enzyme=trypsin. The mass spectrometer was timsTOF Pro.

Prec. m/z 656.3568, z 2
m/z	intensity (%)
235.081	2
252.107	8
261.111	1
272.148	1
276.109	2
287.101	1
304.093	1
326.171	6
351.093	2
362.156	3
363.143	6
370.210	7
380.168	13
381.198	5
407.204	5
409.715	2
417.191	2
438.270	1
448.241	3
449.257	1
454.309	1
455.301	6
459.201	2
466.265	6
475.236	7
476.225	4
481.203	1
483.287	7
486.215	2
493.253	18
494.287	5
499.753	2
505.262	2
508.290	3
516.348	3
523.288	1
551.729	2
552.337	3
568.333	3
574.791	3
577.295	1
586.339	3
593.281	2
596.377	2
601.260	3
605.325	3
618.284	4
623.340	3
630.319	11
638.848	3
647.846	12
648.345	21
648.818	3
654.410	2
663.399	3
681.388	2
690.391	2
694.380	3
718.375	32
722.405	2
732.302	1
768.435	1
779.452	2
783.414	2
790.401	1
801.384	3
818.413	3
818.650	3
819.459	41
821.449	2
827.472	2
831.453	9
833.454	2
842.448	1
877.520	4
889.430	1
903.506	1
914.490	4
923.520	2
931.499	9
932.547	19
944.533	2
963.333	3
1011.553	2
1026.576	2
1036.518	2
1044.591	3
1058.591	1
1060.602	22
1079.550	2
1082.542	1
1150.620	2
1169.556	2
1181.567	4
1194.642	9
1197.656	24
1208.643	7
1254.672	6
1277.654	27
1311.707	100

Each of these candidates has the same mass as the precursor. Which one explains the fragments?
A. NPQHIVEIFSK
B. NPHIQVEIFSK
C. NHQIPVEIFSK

The answer is NHQIPVEIFSK, option C. Matches among the b and y ions: 6 for A, 6 for B and 12 for C.

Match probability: 99%
Interpreted peaks:
| m/z | ion |
|---|---|
| 235.081 | b2-NH3 |
| 252.107 | b2 |
| 326.171 | int PVE |
| 362.156 | b3-H2O |
| 363.143 | b3-NH3 |
| 380.168 | b3 |
| 409.715 | b7^2+ |
| 438.270 | int QIPV |
| 475.236 | b4-H2O |
| 476.225 | b4-NH3 |
| 493.253 | b4 |
| 574.791 | b10-NH3^2+ |
| 605.325 | y5-H2O |
| 623.340 | y5 |
| 647.846 | p-NH3^2+ |
| 722.405 | y6 |
| 801.384 | b7-NH3 |
| 818.413 | b7 |
| 819.459 | y7 |
| 903.506 | a8 |
| 931.499 | b8 |
| 932.547 | y8 |
| 1060.602 | y9 |
| 1197.656 | y10 |
| 1311.707 | p |